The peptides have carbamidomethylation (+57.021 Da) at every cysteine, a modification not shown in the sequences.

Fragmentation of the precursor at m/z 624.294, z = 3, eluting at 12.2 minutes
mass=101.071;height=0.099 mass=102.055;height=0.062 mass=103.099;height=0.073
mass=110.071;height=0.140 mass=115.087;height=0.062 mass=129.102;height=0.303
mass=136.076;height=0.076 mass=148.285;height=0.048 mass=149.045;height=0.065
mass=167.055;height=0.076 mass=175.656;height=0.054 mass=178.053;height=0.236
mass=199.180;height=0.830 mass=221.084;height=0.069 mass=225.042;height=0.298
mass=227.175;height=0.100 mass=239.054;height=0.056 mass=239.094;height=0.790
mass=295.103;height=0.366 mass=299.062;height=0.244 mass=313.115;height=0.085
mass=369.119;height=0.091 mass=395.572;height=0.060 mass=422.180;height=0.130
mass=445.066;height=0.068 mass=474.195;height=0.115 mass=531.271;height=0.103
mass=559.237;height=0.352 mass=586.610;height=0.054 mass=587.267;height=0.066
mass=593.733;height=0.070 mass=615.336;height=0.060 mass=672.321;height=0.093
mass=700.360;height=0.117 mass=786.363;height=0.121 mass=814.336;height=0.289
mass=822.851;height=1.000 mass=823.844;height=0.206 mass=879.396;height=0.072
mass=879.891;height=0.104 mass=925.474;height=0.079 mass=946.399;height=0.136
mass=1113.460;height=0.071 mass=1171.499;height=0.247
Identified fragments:
101.07 → Imm-Q
110.07 → Imm-H
199.18 → a2
227.18 → b2
422.18 → y3
474.20 → SDRD internal
559.24 → y4
672.32 → y5
700.36 → b6
786.36 → y6
814.34 → y13-NH3++
822.85 → y13++
879.40 → y14++
879.89 → y14++ 13C
925.47 → b8
946.40 → y7
1171.50 → y9
Possible identities:
1. LISDRDPQCNLHCSR, very high, 99%
Monoisotopic mass: 1869.8574 Da
Cleavages seen: 8 of 14
Protein: SPARC-related modular calcium-binding protein 1 (SMOC1, Q9H4F8)
Species: Homo sapiens

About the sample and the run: Species sampled: Homo sapiens. Sample details: material: ejaculated spermatozoa. Fragmented using HCD.